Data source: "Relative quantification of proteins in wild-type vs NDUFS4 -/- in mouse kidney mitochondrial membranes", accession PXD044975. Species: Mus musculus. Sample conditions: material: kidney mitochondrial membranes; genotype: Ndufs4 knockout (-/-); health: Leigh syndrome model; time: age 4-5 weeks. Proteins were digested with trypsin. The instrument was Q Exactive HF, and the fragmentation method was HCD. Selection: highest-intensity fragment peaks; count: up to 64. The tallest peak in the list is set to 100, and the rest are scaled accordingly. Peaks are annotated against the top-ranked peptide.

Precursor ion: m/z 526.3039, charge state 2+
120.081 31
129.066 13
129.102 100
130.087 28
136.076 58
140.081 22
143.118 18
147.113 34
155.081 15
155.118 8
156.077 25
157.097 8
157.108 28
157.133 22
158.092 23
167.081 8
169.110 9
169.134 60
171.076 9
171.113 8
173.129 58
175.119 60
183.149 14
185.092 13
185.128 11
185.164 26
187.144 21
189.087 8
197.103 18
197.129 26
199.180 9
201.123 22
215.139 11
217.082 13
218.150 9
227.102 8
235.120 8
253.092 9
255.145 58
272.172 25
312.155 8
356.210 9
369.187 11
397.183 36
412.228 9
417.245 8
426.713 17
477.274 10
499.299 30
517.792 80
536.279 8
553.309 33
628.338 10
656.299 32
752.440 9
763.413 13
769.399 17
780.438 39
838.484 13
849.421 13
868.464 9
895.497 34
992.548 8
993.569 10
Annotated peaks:
* 175.119 = y1 +R
* 272.172 = y2 +P
* 499.299 = y4 +IN
* 628.338 = y5 +E
* 838.484 = y7 +PI
* 895.497 = y8 +G
* 553.309 = b5
* 780.438 = b7 +IN
* 157.108 = y1-18
* 158.092 = y1-17
* 255.145 = y2-17
* 369.187 = y3-17
* 197.103 = b2-17
* 536.279 = b5-17
* 763.413 = b7-17
* 752.440 = a7
* 517.792 = precursor-17^2
Call: RGPIEINPR
Confidence: 99%
Other possibilities: n/a
Modifications: none; Molecular formula: C45H78N16O13; Calculated mass: 1050.5934 Da; Precursor mass error: -0.2 ppm; Share of listed intensity explained: 35%; Bond coverage: 6 of 8; From protein: Quinone oxidoreductase (Cryz, P47199); Species: Mus musculus; Precursor neutral mass: 1050.593 Da; Order not fixed by the main ion series: P3-I4, I6-N7